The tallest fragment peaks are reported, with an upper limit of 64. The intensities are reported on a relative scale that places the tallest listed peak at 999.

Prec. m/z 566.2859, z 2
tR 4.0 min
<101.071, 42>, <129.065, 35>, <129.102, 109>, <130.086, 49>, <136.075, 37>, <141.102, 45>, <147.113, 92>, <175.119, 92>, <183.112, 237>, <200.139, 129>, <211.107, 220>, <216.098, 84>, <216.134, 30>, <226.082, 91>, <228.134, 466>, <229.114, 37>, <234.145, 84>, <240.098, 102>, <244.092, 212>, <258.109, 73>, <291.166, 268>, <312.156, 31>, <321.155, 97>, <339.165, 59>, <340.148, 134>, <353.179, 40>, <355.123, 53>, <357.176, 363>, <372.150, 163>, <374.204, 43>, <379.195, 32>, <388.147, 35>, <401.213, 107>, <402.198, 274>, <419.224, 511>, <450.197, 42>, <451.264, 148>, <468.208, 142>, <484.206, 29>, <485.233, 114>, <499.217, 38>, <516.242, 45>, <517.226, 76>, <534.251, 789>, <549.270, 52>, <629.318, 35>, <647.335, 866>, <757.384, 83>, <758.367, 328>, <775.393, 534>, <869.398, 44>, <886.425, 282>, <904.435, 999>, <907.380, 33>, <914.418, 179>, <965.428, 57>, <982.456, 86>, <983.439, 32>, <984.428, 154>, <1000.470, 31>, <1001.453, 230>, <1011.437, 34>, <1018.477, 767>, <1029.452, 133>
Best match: INEQIDQGSK
Match confidence: very strong
Mods: none | Matched intensity: 83% | Cleavages seen: 9 of 9 | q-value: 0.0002 | Neutral mass: 1130.557 Da | Order not shown by the fragments: none
Fragment ions: 101.071 -> imm. Q | 129.102 -> y1-H2O | 130.086 -> y1-NH3 | 147.113 -> y1 | 200.139 -> a2 | 211.107 -> b2-NH3 | 216.098 -> internal NE-CO | 216.134 -> y2-H2O | 226.082 -> internal NE-H2O | 228.134 -> b2 | 234.145 -> y2 | 240.098 -> internal EQ-H2O | 244.092 -> internal NE | 258.109 -> internal EQ | 291.166 -> y3 | 339.165 -> b3-H2O | 340.148 -> b3-NH3 | 357.176 -> b3 | 372.150 -> internal NEQ | 379.195 -> y7-H2O^2 | 388.147 -> internal DQGS | 401.213 -> y4-H2O | 402.198 -> y4-NH3 | 419.224 -> y4 | 468.208 -> b4-NH3 | 485.233 -> b4 | 516.242 -> y5-H2O | 517.226 -> y5-NH3 | 534.251 -> y5 | 629.318 -> y6-H2O | 647.335 -> y6 | 757.384 -> y7-H2O | 758.367 -> y7-NH3 | 775.393 -> y7 | 886.425 -> y8-H2O | 904.435 -> y8 | 1000.470 -> y9-H2O | 1001.453 -> y9-NH3 | 1018.477 -> y9

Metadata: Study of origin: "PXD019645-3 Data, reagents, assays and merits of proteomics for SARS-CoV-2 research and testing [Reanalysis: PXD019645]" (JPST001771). Conditions of this sample: material: cells. The proteins were cleaved with trypsin. The instrument used was Orbitrap Fusion Lumos.